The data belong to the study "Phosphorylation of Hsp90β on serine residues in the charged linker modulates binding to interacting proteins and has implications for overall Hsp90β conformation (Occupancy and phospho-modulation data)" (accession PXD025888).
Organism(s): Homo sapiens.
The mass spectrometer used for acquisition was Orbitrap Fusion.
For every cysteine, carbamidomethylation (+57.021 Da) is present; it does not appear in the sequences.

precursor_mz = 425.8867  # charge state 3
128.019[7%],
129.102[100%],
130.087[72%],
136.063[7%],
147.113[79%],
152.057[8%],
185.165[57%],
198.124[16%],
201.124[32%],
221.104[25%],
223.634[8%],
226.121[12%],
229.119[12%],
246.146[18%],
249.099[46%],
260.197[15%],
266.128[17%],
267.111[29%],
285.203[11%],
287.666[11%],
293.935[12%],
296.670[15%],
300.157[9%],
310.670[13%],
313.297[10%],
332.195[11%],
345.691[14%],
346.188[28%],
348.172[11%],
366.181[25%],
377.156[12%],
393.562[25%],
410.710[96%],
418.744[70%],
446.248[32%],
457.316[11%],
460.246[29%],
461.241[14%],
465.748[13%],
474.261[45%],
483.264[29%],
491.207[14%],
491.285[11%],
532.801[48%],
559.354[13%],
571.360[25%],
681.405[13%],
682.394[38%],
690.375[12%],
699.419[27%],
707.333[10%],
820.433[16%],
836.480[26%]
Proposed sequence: IVEHQNLS(ph)KK
P(correct): 0.99
Also possible: -
Modifications: phosphorylation on S8; Share of listed intensity explained: 44%; Taxon: Homo sapiens; Order taken from the database: I1-K9
Ion assignments: 147.113 y1+; 129.102 y1-H2O+; 130.087 y1-NH3+; 457.316 y4-H3PO4+; 571.360 y5-H3PO4+; 699.419 y6-H3PO4+; 836.480 y7-H3PO4+; 418.744 y7-H3PO4++; 483.264 y8-H3PO4++; 532.801 y9-H3PO4++; 461.241 b4-H2O+; 185.165 a2+; 348.172 int. VEH-H2O; 366.181 int. VEH